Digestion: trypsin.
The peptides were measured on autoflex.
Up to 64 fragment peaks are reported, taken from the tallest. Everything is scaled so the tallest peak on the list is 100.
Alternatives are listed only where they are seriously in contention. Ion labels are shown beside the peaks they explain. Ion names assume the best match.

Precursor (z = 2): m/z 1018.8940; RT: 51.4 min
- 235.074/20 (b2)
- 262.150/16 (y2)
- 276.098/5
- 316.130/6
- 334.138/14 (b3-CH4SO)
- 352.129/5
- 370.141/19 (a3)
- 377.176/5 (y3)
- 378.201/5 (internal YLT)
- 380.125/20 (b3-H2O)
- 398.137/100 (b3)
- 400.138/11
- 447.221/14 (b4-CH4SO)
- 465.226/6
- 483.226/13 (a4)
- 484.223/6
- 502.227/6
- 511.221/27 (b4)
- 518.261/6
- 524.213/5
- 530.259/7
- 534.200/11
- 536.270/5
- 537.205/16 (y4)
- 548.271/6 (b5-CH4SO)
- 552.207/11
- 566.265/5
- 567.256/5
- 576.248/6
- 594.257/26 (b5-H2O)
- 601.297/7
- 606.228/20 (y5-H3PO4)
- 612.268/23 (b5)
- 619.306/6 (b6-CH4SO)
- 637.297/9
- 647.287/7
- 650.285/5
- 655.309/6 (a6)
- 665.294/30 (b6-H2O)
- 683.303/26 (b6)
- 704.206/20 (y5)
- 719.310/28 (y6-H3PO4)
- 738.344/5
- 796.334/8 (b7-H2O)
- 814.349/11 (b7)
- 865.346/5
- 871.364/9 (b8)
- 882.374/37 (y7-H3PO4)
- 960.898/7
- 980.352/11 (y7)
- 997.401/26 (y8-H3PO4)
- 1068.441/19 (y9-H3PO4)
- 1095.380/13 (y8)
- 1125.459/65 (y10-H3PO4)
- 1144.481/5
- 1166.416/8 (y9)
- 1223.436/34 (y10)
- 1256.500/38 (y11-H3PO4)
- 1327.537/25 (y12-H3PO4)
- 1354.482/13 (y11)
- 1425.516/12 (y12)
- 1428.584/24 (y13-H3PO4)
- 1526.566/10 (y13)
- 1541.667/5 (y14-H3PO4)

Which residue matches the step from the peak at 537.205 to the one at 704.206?
Observed difference: 167.001. Matching residue: serine (S) with phosphorylation. Residue mass: 166.998.

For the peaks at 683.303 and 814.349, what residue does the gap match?
Peak-to-peak difference 131.046; matches methionine (M), residue mass 131.040.

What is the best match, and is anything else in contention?
1. M(ox)SYLTAMGADYLS(ph)C(cam)DSR 99%